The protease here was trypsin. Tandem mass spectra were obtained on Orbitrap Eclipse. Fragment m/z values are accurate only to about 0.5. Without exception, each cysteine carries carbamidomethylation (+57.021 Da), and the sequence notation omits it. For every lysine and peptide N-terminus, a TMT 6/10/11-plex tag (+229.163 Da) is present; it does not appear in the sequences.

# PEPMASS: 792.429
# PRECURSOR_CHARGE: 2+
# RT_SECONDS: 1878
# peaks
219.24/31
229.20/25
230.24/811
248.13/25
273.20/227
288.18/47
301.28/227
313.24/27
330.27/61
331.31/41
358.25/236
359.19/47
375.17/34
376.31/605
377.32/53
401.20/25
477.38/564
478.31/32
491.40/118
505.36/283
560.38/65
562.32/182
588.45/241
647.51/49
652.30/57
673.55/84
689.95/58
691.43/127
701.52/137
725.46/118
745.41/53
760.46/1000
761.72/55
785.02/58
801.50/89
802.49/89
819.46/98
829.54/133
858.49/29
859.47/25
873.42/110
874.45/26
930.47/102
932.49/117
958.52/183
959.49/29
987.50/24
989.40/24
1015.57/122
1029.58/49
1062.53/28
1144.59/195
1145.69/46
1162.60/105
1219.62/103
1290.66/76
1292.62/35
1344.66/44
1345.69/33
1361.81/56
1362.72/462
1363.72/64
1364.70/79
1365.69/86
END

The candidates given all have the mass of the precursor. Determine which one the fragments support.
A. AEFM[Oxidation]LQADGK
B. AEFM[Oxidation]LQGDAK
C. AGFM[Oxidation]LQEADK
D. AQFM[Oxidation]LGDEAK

Candidate C. Matched fragment ions of the b and y series: 2 for A, 3 for B, 10 for C and 4 for D.

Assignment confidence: 99%
Fragment ions: y1 = 376.31; y2 = 491.40; y3 = 562.32; y4 = 691.43; y5 = 819.46; y6 = 932.49; b1 = 301.28; b2 = 358.25; b3 = 505.36; b4 = 652.30; y5-H2O = 801.50; y5-NH3 = 802.49; y7-NH3 = 1062.53; a1 = 273.20; a2 = 330.27; a3 = 477.38; y1 13C = 377.32